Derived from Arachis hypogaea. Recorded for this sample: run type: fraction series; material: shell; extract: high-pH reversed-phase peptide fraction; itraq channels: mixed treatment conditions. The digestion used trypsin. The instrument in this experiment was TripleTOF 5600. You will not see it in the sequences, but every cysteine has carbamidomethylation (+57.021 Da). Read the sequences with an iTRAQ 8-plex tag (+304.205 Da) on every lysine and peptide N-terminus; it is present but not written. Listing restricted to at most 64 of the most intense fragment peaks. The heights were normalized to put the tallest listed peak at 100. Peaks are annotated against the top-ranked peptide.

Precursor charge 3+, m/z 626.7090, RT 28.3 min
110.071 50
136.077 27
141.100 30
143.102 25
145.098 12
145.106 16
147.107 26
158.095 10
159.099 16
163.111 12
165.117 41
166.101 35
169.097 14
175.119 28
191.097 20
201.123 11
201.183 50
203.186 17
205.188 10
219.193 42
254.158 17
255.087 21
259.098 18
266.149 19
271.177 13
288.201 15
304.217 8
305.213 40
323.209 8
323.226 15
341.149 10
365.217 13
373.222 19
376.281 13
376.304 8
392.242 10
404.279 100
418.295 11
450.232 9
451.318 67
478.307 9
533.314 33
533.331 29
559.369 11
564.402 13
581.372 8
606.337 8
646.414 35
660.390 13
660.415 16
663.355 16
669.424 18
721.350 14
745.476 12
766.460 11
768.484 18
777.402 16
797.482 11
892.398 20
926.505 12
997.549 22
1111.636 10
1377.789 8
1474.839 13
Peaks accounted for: [(175.119, "y1 +R"), (288.201, "y2 +L"), (660.415, "y6"), (926.505, "y8 +EH"), (997.549, "y9 +A"), (1377.789, "y13"), (1474.839, "y14 +P"), (404.279, "b1 +V"), (669.424, "b4 +PPA"), (768.484, "b5 +V"), (660.390, "b10++"), (158.095, "y1-NH3"), (271.177, "y2-NH3"), (376.281, "a1"), (266.149, "internal PPA"), (365.217, "internal PPAV"), (478.307, "internal PPAVI"), (110.071, "imm(H)"), (305.213, "intact tag")]
Top hit: VPPAVIAEHTVTALR (confidence 0.99)
Modifications: only the fixed ones; Precursor mass error: +0.6 ppm; Intensity explained: 33%; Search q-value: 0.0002